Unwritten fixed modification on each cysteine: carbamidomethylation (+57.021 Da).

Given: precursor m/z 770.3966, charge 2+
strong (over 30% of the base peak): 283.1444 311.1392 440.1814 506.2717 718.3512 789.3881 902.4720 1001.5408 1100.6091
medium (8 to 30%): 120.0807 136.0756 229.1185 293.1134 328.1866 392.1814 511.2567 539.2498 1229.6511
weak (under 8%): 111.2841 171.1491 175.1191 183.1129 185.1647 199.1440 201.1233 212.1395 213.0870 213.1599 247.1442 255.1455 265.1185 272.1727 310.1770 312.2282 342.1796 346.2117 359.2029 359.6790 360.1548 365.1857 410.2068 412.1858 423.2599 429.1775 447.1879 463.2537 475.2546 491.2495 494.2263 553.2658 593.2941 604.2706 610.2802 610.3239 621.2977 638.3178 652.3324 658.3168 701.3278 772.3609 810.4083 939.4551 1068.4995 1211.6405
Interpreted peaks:
| m/z | ion |
|---|---|
| 175.1191 | y1 |
| 272.1727 | y2 |
| 359.2029 | y3 |
| 506.2717 | y4 |
| 621.2977 | y5 |
| 718.3512 | y6 |
| 359.6790 | y6 2+ |
| 789.3881 | y7 |
| 902.4720 | y8 |
| 1001.5408 | y9 |
| 1100.6091 | y10 |
| 1229.6511 | y11 |
| 311.1392 | b2 |
| 440.1814 | b3 |
| 539.2498 | b4 |
| 638.3178 | b5 |
| 255.1455 | y2-NH3 |
| 342.1796 | y3-NH3 |
| 604.2706 | y5-NH3 |
| 701.3278 | y6-NH3 |
| 772.3609 | y7-NH3 |
| 1211.6405 | y11-H2O |
| 283.1444 | a2 |
| 412.1858 | a3 |
| 511.2567 | a4 |
| 610.3239 | a5 |
| 171.1491 | int. VV-CO |
| 185.1647 | int. VI-CO |
| 199.1440 | int. VV |
| 201.1233 | int. EV-CO |
| 213.0870 | int. PD |
| 213.1599 | int. VI |
| 229.1185 | int. EV |
| 265.1185 | int. YE-CO |
| 293.1134 | int. YE |
| 310.1770 | int. EVV-H2O |
| 312.2282 | int. VVI |
| 328.1866 | int. EVV |
| 360.1548 | int. PDF |
| 392.1814 | int. YEV |
| 447.1879 | int. PDFS |
| 491.2495 | int. YEVV |
| 120.0807 | immonium F |
| 136.0756 | immonium Y |
Shortlist: {"FYEVVIAPDFSPR": "99%"}
Molecular formula: C74H106N16O20 | Mass error: +1.1 ppm | Matched intensity: 95% | Protein match: Bifunctional purine biosynthesis protein PurH (purH, A0A857DFQ9)

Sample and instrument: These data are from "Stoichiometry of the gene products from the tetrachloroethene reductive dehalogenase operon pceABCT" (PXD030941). The specimen is from Dehalobacter restrictus. The proteins were cleaved with trypsin. Setup: Orbitrap Exploris 480, HCD.